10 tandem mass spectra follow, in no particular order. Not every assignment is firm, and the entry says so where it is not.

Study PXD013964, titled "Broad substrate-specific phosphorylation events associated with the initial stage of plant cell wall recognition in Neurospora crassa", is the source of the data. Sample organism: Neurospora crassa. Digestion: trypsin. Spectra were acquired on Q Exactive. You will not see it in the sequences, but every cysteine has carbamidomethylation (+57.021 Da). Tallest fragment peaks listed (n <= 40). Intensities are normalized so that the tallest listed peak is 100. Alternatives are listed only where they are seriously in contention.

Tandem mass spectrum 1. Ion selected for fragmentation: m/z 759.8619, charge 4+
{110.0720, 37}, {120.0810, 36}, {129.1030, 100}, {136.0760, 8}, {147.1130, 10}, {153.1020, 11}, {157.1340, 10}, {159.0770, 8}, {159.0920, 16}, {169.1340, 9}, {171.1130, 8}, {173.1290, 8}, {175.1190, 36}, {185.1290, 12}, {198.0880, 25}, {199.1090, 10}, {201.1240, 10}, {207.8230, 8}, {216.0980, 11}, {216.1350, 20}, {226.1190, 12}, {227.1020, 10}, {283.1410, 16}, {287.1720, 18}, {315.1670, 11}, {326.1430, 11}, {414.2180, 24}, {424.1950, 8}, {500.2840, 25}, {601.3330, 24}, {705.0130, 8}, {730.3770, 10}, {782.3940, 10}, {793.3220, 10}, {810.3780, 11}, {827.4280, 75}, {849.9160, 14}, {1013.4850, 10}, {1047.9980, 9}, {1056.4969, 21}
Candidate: GVS(ph)PRPIEGTGASKPSGHNNGEPETPVER (85%)
Mass error: +2.9 ppm | Cleavages seen: 7 of 28 | Organism: Neurospora crassa
Explained peaks: {"a2": 129.1030, "y7": 827.4280, "Imm-H": 110.0720, "y1": 175.1190, "int GTG-H2O": 198.0880, "y4": 500.2840, "y5": 601.3330, "y7^2+": 414.2180, "b10-H2O": 1056.4969, "int SK": 216.1350, "int ASK": 287.1720, "b3-H3PO4": 226.1190, "int GTG": 216.0980, "y15^2+": 810.3780, "y6": 730.3770, "int EP": 227.1020, "int TP": 199.1090, "y9": 1013.4850, "int GT": 159.0770, "int TP-CO": 171.1130}

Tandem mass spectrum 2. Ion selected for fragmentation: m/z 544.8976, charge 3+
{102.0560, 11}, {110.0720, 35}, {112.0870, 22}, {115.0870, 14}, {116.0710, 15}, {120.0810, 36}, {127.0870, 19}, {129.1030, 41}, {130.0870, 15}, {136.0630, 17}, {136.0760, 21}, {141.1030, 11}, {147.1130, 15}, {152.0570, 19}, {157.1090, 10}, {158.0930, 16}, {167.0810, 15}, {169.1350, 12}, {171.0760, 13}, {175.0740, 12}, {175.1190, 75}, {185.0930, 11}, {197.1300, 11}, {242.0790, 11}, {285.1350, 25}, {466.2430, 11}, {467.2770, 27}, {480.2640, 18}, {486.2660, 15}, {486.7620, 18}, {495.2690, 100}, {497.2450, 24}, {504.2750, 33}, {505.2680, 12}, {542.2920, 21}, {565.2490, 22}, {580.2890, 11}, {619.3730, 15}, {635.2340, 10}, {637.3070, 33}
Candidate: HFSQTS(ph)DLGNYQR (40%); alternatively HFSQT(ph)SDLGNYQR (25%); alternatively HFS(ph)QTSDLGNYQR (20%)
Organism: Neurospora crassa
Explained peaks (first sequence): {"y1": 175.1190, "Imm-F": 120.0810, "Imm-H": 110.0720, "y5": 637.3070, "b2": 285.1350, "Imm-R-NH3": 112.0870, "Imm-Y": 136.0760, "y1-NH3": 158.0930, "y4": 580.2890, "y3": 466.2430, "y1-H2O": 157.1090}

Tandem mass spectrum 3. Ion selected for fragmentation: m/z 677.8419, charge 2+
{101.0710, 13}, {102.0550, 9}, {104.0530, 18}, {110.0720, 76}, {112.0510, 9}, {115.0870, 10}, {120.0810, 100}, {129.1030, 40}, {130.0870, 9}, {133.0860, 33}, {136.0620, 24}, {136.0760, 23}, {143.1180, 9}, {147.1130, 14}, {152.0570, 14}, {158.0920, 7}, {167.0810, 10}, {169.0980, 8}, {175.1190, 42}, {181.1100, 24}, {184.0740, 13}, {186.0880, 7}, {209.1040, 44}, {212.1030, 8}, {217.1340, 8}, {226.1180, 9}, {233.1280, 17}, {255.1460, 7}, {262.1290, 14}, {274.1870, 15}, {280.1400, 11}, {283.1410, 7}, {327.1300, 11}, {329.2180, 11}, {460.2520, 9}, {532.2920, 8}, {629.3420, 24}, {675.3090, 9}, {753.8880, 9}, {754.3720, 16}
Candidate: HAALFTSTVLS(ph)K (40%); alternatively HAALFTS(ph)TVLSK (20%); alternatively HAALFT(ph)STVLSK (15%); alternatively HAALFTST(ph)VLSK (15%)
Organism: Neurospora crassa
Explained peaks (first sequence): {"Imm-F": 120.0810, "Imm-H": 110.0720, "b2": 209.1040, "y1-H2O": 129.1030, "a2": 181.1100, "y1": 147.1130, "b3-H2O": 262.1290, "y3-H3PO4": 329.2180, "b3": 280.1400, "y1-NH3": 130.0870}

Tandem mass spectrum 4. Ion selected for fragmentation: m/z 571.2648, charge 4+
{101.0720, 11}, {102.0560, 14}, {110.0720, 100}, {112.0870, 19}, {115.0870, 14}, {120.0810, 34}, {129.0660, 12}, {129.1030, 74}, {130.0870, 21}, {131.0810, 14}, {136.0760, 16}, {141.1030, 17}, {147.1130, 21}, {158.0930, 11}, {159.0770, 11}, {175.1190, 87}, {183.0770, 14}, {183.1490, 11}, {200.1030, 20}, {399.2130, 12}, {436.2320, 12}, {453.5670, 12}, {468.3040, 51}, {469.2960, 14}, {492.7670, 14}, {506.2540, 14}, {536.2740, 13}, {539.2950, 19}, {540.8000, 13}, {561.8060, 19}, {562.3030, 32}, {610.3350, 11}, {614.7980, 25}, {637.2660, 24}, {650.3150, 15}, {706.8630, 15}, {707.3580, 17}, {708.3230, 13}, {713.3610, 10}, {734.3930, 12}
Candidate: RES(ph)LAASSTAGANDHHEPPVR (90%)
Mass error: +2.8 ppm | Cleavages seen: 6 of 20 | Organism: Neurospora crassa
Explained peaks: {"Imm-H": 110.0720, "y1": 175.1190, "y11^2+": 614.7980, "b5": 637.2660, "int AGA": 200.1030, "b5-H3PO4": 539.2950, "Imm-R-NH3": 112.0870, "y12^2+": 650.3150, "Imm-E": 102.0560, "y6": 734.3930, "y7^2+": 436.2320, "b6-H3PO4": 610.3350, "y1-NH3": 158.0930}

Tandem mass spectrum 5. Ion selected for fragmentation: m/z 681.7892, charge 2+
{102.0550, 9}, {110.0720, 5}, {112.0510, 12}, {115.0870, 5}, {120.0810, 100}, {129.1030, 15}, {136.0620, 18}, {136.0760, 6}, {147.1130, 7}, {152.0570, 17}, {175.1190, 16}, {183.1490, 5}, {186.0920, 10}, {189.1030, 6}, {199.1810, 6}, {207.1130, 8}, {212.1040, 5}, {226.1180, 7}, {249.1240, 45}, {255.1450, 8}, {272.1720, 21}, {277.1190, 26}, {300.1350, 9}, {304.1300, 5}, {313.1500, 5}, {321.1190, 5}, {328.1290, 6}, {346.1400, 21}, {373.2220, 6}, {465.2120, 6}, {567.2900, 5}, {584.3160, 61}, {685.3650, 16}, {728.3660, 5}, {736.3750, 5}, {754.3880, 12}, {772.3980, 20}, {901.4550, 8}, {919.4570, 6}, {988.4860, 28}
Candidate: FES(ph)FSTPNTPR (98%)
Mass error: -1.1 ppm | Cleavages seen: 8 of 10 | Organism: Neurospora crassa
Explained peaks: {"Imm-F": 120.0810, "y5": 584.3160, "a2": 249.1240, "y9-H3PO4": 988.4860, "b2": 277.1190, "y2": 272.1720, "b3-H3PO4": 346.1400, "y7": 772.3980, "y6": 685.3650, "y1": 175.1190, "y7-H2O": 754.3880, "Imm-E": 102.0550, "y8-H2O": 901.4550, "y2-NH3": 255.1450, "y3": 373.2220, "y8": 919.4570, "int TPN": 313.1500, "y5-NH3": 567.2900, "int PN": 212.1040}

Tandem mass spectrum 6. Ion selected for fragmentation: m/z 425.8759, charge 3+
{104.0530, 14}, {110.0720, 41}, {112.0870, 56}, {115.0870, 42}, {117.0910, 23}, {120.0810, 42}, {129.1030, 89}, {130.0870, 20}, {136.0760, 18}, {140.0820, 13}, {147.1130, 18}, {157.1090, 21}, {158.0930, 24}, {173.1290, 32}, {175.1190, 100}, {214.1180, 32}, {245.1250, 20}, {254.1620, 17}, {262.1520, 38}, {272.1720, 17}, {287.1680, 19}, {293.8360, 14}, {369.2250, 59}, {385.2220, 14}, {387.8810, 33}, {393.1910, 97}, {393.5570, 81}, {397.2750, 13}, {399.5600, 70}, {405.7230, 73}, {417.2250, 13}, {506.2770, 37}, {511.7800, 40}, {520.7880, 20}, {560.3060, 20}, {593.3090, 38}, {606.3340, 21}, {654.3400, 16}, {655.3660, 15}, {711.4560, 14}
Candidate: KKSS(ph)ATSLMSR (45%); alternatively KKS(ph)SATSLMSR (35%); alternatively KKSSAT(ph)SLMSR (15%)
Organism: Neurospora crassa
Explained peaks (first sequence): {"y1": 175.1190, "y3": 393.1910, "b2^2+": 129.1030, "Imm-R-NH3": 112.0870, "y5": 593.3090, "y2": 262.1520, "y4": 506.2770, "y1-NH3": 158.0930, "y1-H2O": 157.1090, "y2-NH3": 245.1250, "Imm-M": 104.0530}

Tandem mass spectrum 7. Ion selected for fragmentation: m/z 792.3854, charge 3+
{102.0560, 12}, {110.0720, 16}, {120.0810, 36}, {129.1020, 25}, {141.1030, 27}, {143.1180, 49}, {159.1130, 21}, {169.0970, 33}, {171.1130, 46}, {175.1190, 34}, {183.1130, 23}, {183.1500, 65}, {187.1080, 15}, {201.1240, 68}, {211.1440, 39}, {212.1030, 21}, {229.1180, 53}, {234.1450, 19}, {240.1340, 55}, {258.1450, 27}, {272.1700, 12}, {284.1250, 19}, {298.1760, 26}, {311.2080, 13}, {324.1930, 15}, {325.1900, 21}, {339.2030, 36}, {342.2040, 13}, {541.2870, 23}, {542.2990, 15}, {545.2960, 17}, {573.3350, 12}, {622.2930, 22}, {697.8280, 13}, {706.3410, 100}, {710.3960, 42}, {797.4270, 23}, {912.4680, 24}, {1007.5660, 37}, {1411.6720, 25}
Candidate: GLSVLDAPLPAS(ph)FDSNGISHAAR (80%); alternatively GLSVLDAPLPASFDS(ph)NGISHAAR (10%)
Organism: Neurospora crassa
Explained peaks (first sequence): {"y14-H3PO4^2+": 706.3410, "int LS": 201.1240, "int PL-CO": 183.1500, "b3-H2O": 240.1340, "int LD": 229.1180, "a2": 143.1180, "b2": 171.1130, "int PL": 211.1440, "Imm-F": 120.0810, "b4-H2O": 339.2030, "y1": 175.1190, "int AP": 169.0970, "b3": 258.1450, "int AP-CO": 141.1030, "y14-H3PO4": 1411.6720, "y9": 912.4680, "int LS-H2O": 183.1130, "y5": 541.2870, "y12-H3PO4^2+": 622.2930, "int SV-CO": 159.1130, "int DAP": 284.1250, "Imm-H": 110.0720, "int SV": 187.1080}

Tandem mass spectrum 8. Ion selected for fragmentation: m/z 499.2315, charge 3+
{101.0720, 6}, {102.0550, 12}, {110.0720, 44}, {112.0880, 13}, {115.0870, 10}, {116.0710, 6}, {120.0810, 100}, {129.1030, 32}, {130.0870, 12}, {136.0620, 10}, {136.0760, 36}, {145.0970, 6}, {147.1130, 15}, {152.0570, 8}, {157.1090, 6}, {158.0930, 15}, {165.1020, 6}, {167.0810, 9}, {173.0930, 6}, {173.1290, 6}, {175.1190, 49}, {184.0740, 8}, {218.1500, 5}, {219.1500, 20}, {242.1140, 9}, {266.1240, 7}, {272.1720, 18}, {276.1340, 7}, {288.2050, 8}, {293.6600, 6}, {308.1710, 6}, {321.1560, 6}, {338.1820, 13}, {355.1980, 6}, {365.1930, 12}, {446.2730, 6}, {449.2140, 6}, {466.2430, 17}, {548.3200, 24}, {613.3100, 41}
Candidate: TAS(ph)LTESIFQYR (45%); alternatively TASLTES(ph)IFQYR (35%); alternatively TASLT(ph)ESIFQYR (15%)
Organism: Neurospora crassa
Explained peaks (first sequence): {"Imm-F": 120.0810, "y1": 175.1190, "y4": 613.3100, "Imm-Y": 136.0760, "y3": 466.2430, "y1-NH3": 158.0930, "y2": 338.1820, "Imm-R-NH3": 112.0880, "Imm-E": 102.0550, "b3-H3PO4": 242.1140, "int FQ": 276.1340, "a2": 145.0970, "y2-NH3": 321.1560, "b4-H3PO4": 355.1980, "b2": 173.0930, "y1-H2O": 157.1090, "y3-NH3": 449.2140, "Imm-Q": 101.0720}

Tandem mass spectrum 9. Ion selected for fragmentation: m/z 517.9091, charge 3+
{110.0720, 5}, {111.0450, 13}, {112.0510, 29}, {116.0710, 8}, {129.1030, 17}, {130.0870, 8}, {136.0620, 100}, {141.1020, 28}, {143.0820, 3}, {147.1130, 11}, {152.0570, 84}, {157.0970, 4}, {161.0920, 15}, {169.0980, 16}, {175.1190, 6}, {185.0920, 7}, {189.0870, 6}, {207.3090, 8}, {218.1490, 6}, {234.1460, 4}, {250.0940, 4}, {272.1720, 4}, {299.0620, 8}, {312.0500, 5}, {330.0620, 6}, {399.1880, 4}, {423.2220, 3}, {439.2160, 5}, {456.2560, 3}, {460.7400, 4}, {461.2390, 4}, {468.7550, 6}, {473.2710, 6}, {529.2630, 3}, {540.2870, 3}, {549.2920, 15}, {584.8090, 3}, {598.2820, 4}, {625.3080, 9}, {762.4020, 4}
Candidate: TSPAPSSGRAS(ph)PSAAK (70%); alternatively TSPAPS(ph)SGRASPSAAK (10%); alternatively TSPAPSS(ph)GRASPSAAK (5%)
Organism: Neurospora crassa
Explained peaks (first sequence): {"y1-H2O": 129.1030, "a2": 161.0920, "y12-H3PO4^2+": 549.2920, "y1": 147.1130, "y1-NH3": 130.0870, "y5": 473.2710, "b2": 189.0870, "y2": 218.1490, "y12^2+": 598.2820, "y13-H3PO4^2+": 584.8090}

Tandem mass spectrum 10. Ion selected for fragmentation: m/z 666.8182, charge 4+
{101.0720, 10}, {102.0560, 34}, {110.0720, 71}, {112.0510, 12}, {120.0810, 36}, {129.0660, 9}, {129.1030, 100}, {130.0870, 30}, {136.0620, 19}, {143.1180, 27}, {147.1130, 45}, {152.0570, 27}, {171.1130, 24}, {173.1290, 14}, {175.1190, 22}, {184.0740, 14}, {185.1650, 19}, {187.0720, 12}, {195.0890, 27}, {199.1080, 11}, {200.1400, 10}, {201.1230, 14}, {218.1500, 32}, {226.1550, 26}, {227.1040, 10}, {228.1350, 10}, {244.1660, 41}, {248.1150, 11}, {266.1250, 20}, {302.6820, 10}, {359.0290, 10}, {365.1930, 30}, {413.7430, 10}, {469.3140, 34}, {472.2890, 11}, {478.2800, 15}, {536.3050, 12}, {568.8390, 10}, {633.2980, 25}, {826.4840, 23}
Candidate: VANSIVSKEPADM(ox)ST(ph)PELDDPKPK (30%); alternatively VANSIVSKEPADM(ox)S(ph)TPELDDPKPK (10%); alternatively VANS(ph)IVSKEPADM(ox)STPELDDPKPK (10%); alternatively VANSIVS(ph)KEPADM(ox)STPELDDPKPK (5%)
Explained peaks (first sequence): {"y1-H2O": 129.1030, "y1": 147.1130, "y2": 244.1660, "y4": 469.3140, "Imm-E": 102.0560, "y1-NH3": 130.0870, "a2": 143.1180, "y2-H2O": 226.1550, "b2": 171.1130}